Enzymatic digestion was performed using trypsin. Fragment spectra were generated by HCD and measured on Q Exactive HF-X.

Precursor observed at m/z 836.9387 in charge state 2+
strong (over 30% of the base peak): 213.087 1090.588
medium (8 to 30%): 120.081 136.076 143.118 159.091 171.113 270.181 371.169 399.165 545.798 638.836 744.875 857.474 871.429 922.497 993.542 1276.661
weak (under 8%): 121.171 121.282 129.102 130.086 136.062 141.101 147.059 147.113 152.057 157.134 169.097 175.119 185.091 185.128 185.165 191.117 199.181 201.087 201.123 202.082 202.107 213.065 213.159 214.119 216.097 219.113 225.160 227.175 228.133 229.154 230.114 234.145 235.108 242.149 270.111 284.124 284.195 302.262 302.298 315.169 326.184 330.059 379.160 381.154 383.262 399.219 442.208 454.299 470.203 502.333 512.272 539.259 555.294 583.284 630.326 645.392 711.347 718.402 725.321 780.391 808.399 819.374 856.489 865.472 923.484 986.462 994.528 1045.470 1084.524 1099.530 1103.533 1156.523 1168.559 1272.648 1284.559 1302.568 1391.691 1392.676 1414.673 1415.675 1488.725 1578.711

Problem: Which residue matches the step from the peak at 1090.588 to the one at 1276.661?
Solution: The match is tryptophan (W): gap 186.073, residue mass 186.079.

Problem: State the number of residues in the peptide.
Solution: A total of 15 residues.

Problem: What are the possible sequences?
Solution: LAPDWPAGFTDLLTR, near certain, 99%

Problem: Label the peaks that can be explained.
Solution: 120.081: immonium F, 141.101: int. AP-CO, 157.134: a2, 159.091: immonium W, 169.097: int. AP, 175.119: y1, 185.091: int. PD-CO, 185.128: b2, 199.181: int. LL-CO, 213.087: int. PD, 227.175: int. LL, 284.124: int. APD, 399.165: int. PDW, 470.203: int. APDW, 502.333: y4, 545.798: y10²⁺, 555.294: a5, 583.284: b5, 630.326: y11-NH3²⁺, 638.836: y11²⁺, 718.402: y6, 744.875: y13²⁺, 780.391: y14²⁺, 808.399: b8, 865.472: y7, 922.497: y8, 993.542: y9, 1090.588: y10, 1276.661: y11, 1391.691: y12, 1488.725: y13

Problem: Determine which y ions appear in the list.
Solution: y1, y4, y6, y7, y8, y9, y10, y11, y12, y13 and y14.